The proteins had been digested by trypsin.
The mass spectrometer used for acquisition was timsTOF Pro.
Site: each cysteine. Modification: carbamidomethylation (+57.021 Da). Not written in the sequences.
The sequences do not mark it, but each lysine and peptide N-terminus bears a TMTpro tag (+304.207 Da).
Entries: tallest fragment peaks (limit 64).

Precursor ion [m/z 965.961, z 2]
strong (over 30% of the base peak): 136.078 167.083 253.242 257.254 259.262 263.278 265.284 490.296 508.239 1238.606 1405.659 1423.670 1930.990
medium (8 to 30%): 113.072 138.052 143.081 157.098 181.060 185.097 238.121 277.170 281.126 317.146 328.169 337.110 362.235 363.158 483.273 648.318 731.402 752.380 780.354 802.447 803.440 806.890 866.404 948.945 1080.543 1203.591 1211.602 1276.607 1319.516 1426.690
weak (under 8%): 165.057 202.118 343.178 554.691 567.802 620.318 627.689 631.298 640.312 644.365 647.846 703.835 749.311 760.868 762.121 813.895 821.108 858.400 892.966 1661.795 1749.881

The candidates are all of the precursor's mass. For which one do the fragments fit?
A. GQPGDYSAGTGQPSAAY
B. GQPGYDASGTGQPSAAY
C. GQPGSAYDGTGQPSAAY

C, that is, GQPGSAYDGTGQPSAAY.

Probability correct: 0.99
Assignments:
ion	m/z
imm. Y	136.078
b1	362.235
b2	490.296
y5	508.239
b4	644.365
b5	731.402
b6	802.447
b8	1080.543
b10	1238.606
b12-H2O	1405.659
b12	1423.670
b15-NH3	1661.795